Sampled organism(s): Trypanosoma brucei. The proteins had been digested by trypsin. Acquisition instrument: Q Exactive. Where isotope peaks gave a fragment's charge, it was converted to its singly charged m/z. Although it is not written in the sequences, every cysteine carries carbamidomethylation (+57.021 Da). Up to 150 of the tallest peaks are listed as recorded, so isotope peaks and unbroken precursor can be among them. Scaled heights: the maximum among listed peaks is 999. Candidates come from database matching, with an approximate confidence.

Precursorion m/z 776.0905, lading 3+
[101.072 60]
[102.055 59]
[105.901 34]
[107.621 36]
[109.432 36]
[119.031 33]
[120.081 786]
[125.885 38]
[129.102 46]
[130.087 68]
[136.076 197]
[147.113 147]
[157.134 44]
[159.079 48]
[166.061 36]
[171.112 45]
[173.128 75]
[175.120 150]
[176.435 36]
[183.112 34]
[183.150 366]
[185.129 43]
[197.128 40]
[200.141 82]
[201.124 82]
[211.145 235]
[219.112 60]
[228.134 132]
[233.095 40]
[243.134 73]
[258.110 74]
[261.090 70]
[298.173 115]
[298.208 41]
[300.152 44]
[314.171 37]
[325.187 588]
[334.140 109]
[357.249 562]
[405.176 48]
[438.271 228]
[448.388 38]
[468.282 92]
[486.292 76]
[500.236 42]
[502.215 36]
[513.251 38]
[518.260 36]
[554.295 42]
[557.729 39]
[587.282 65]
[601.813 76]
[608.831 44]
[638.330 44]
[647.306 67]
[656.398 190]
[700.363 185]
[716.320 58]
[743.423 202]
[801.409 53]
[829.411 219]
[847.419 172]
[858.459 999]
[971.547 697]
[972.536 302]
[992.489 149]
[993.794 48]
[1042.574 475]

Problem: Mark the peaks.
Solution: 147.113 y1+, 357.249 y3+, 486.292 y4+, 656.398 y6+, 743.423 y7+, 858.459 y8+, 971.547 y9+, 1042.574 y10+, 219.112 b2+, 334.140 b3+, 405.176 b4+, 518.260 b5+, 647.306 b6+, 847.419 b8+, 129.102 y1-H2O+, 130.087 y1-NH3+, 468.282 y4-H2O+, 716.320 b7-H2O+, 829.411 b8-H2O+, 157.134 internal AL-CO, 171.112 internal GL, 173.128 internal SI-CO, 183.112 internal SI-H2O, 183.150 internal IP-CO, 185.129 internal AL, 200.141 internal IN-CO, 201.124 internal SI, 211.145 internal IP, 228.134 internal IN, 243.134 internal LE, 258.110 internal ADA, 298.173 internal SIP, 300.152 internal DAL, 314.171 internal ALE, 325.187 internal PIN, 438.271 internal IPIN, 102.055 immonium E, 120.081 immonium F

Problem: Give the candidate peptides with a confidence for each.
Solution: FADALESIPINLALN(+0.98)SGLEPIK
Confidence: very strong, 99%
Not ruled out: none

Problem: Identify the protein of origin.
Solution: T-complex protein 1 subunit epsilon (Tb11.01.5860, Q382B2), residues 447 to 468.